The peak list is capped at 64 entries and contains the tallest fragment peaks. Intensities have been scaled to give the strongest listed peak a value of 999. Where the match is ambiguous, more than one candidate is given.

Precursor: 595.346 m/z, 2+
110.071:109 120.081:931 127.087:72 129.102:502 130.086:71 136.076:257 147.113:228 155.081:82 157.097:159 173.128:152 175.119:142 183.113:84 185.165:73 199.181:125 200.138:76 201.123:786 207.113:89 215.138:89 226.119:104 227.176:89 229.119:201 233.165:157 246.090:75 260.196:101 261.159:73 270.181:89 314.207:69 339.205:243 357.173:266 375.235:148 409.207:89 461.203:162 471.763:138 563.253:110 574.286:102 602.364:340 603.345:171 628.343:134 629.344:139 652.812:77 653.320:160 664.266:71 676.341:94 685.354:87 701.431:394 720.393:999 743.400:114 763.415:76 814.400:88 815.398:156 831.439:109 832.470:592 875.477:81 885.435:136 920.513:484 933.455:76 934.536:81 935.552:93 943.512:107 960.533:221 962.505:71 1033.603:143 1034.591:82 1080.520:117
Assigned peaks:
y1: 147.11
y2: 260.20
y6: 720.39
y8: 920.51
y9: 1033.60
b2: 157.10
b3: 270.18
y1-17: 130.09
b4-18: 339.21
a2: 129.10
internal-ISL: 314.21
internal-PYAE: 461.20
internal-PYAEI: 574.29
immonium Y: 136.08
Peptide: GVISLPYAEIK, probability 99%
Chemical formula: C56H92N12O16; Intensity explained: 31%; Backbone bonds with an ion: 5 of 10; Observed mass: 1188.677 Da; Stretches of unproven order: G1-V2, S4-L5, P6-E9
Likely co-fragmented peptide: DLQMVNISLR, charge 2, m/z 594.82; its peaks: y1 175.12, b2 229.12, y3 375.24, y5 602.36, y6 701.43, y7 832.47, y8 960.53

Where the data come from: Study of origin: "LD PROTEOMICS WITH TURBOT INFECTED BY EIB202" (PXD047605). The sample was prepared from Scophthalmus maximus. Experimental condition: material: liver lipid droplets; time: 48 hours post-injection; treatment: PBS injection (control). Proteins were digested with trypsin. Acquisition: HCD on Q Exactive HF.